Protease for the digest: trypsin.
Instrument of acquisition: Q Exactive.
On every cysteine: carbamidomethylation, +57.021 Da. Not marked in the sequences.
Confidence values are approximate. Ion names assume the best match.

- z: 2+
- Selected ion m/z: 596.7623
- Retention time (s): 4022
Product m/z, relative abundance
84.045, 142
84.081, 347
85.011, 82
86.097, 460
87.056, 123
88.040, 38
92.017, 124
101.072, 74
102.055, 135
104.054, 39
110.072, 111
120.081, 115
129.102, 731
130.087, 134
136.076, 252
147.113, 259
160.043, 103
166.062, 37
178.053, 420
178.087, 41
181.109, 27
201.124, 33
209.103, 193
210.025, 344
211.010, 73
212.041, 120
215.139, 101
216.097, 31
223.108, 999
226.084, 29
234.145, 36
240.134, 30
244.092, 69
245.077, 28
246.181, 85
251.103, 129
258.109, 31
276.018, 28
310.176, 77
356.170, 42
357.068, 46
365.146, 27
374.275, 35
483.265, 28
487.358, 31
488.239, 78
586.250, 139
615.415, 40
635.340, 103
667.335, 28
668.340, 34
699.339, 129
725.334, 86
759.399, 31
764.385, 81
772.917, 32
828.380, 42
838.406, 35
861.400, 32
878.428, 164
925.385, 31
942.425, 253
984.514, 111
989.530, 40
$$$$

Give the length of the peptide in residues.
The peptide is 9 residues long.

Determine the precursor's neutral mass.
Take the m/z, subtract 1.00728, multiply what remains by 2, and you get 1191.510 Da.

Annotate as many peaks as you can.
- 223.108: a2
- 129.102: y1-H2O
- 86.097: Imm-L/I
- 84.081: Imm-K-NH3
- 147.113: y1
- 942.425: y7
- 136.076: Imm-Y
- 878.428: y7-CH4SO
- 84.045: Imm-E-H2O
- 586.250: y4
- 102.055: Imm-E
- 130.087: y1-NH3
- 699.339: y5
- 251.103: b2
- 87.056: Imm-N
- 635.340: y5-CH4SO
- 764.385: y6-CH4SO
- 310.176: y2
- 828.380: y6
- 104.054: Imm-M
- 365.146: b3

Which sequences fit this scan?
SYNELM[Oxidation]EYK
Match probability: 99%